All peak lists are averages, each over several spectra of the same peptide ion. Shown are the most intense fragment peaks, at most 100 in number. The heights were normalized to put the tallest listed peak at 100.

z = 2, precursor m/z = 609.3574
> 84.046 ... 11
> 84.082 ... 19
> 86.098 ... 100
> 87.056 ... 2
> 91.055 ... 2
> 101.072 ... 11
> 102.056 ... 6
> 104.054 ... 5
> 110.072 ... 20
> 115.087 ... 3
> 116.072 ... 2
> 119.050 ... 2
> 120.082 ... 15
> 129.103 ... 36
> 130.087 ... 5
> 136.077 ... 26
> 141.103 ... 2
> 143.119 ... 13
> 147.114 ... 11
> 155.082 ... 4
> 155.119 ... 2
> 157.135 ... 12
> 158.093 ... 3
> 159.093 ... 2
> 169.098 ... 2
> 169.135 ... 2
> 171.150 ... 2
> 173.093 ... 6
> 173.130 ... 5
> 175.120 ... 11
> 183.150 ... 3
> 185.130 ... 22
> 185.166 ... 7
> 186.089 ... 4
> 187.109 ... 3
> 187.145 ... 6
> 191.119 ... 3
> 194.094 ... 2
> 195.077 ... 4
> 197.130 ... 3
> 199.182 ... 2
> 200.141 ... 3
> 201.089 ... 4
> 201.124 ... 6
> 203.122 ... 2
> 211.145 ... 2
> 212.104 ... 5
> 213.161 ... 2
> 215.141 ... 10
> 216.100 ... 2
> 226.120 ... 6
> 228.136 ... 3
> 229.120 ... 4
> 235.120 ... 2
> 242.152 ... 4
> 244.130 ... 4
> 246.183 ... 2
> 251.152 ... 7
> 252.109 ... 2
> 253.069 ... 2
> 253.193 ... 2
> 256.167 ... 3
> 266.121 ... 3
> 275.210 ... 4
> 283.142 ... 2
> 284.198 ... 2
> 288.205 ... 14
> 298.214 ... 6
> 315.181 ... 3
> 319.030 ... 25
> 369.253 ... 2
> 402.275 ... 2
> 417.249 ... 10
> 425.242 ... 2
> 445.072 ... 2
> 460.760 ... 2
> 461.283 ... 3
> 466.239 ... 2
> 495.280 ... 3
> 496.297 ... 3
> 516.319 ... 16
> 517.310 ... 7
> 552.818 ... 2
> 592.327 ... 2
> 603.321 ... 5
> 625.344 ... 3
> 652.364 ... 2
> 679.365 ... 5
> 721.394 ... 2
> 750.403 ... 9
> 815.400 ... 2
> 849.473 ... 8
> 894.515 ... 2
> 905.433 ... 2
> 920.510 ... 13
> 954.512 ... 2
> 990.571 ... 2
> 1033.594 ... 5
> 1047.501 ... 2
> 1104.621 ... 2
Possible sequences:
  IAIAVASMWKK - 0.99
Modified residues: none
Calculated mass: 1216.7002 Da
Cleavages seen: 9 of 10
Organism: Escherichia coli
Order not fixed by the main ion series: M8-W9
Ion assignments: 84.082 (imm(K-NH3)) | 86.098 (imm(L/I)) | 104.054 (imm(M)) | 129.103 (y1-H2O) | 130.087 (y1-NH3) | 147.114 (y1) | 157.135 (a2) | 159.093 (imm(W)) | 185.130 (b2) | 242.152 (int(AVA)) | 256.167 (int(AIA)) | 275.210 (y2) | 284.198 (int(IAV)) | 298.214 (b3) | 369.253 (b4) | 425.242 (y7^2+) | 460.760 (y8^2+) | 552.818 (y10^2+) | 592.327 (y4) | 679.365 (y5) | 750.403 (y6) | 849.473 (y7) | 920.510 (y8) | 1033.594 (y9)

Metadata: The sample was taken from Escherichia coli. The spectra were recorded with HCD fragmentation.